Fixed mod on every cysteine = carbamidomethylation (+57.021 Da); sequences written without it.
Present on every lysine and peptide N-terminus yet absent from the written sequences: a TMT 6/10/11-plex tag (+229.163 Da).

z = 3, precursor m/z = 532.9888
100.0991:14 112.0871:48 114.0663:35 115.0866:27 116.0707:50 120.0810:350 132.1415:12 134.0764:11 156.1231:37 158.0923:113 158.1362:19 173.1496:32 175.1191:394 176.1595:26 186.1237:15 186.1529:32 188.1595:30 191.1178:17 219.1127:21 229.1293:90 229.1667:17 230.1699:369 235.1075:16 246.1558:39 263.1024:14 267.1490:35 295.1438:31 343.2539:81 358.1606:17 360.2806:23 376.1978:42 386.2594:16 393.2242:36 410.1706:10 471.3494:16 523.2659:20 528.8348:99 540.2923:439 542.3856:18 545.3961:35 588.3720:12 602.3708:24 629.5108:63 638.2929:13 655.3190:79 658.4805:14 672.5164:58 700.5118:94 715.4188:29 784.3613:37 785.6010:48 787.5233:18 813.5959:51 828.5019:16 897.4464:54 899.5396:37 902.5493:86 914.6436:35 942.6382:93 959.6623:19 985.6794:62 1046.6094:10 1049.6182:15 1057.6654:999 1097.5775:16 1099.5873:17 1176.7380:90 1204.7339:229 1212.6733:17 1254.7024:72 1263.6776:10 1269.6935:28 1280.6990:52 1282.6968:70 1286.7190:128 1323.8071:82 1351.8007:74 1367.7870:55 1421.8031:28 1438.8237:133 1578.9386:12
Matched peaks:
ion	m/z
imm(R-NH3)	112.0871
imm(F)	120.0810
y1-NH3	158.0923
y1	175.1191
FA-CO internal	191.1178
FA internal	219.1127
y2-NH3	229.1293
tag ion	230.1699
DF-CO internal	235.1075
y2	246.1558
DF internal	263.1024
FF-CO internal	267.1490
FF internal	295.1438
b1	343.2539
LED internal	358.1606
y3-NH3	376.1978
y3	393.2242
DFF internal	410.1706
KL internal	471.3494
y4-NH3	523.2659
y4	540.2923
y5-NH3	638.2929
y5	655.3190
a2	672.5164
b2	700.5118
KLED internal	715.4188
y6	784.3613
a3	785.6010
b3	813.5959
y7	897.4464
a4	914.6436
b4	942.6382
b5	1057.6654
a6	1176.7380
b6	1204.7339
y8	1254.7024
a7	1323.8071
b7	1351.8007
Candidate: LKLEDFFAR
Probability: 99%
Modifications: only the fixed ones
Chemical formula: C70[13C]8H123N15[15N]2O18
Monoisotopic mass: 1595.9441 Da
Bond coverage: 8 of 8
Protein match: Glucose-6-phosphate 1-dehydrogenase (G6PD, P11413)
Measured neutral mass: 1595.945 Da

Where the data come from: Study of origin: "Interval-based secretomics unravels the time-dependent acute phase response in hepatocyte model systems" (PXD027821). The sample originates from Homo sapiens. Recorded for this sample: material: secretome (cell culture supernatant). Proteins were digested with trypsin. The instrument in this experiment was Q Exactive.